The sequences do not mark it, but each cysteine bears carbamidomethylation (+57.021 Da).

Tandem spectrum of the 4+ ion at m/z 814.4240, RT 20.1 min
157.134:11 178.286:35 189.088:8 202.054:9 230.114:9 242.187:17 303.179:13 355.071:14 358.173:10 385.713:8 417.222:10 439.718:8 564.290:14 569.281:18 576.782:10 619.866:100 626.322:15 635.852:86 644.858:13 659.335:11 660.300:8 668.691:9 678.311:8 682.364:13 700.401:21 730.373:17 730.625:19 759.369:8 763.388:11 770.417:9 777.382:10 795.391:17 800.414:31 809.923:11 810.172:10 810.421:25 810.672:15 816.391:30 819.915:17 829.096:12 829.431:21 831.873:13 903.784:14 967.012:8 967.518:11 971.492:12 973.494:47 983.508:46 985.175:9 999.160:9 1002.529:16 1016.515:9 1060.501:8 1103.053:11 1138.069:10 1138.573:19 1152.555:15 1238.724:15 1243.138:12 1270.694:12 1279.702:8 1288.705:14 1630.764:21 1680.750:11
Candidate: RADEGKLPLALDSRPPSEAPEETLLHEQR, probability 90%
Modifications: none; Elemental formula: C139H228N42O48; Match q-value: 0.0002; Protein: Probable pyruvate-flavodoxin oxidoreductase (ydbK, P52647); Position in protein: 1103-1131; Species: Escherichia coli; Observed mass: 3253.667 Da
Labelled peaks: 810.42 (precursor-NH3^4+i), 829.43 (y22^3+i), 1138.57 (y20^2+i), 569.28 (y4), 1002.53 (b19^2), 810.67 (precursor-NH3^4+2i), 626.32 (y10^2), 682.36 (y5), 303.18 (y2), 1243.14 (y22^2), 829.10 (y22^3), 659.34 (y17^3), 967.52 (b18^2+i), 809.92 (precursor-H2O^4), 1138.07 (y20^2), 810.17 (precursor-NH3^4), 770.42 (b7), 668.69 (b19^3), 1279.70 (b12), 385.71 (b7^2), 967.01 (b18^2)

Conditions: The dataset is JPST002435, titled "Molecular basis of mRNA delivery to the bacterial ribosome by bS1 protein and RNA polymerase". Sample organism: Escherichia coli. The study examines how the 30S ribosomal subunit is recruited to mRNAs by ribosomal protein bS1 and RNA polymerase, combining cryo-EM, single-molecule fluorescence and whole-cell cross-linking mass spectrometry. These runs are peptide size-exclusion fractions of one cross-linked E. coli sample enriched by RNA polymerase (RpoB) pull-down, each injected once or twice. Recorded for this sample: fraction: peptide SEC fraction 6. Protease: trypsin. Acquired on Orbitrap Fusion Lumos with HCD.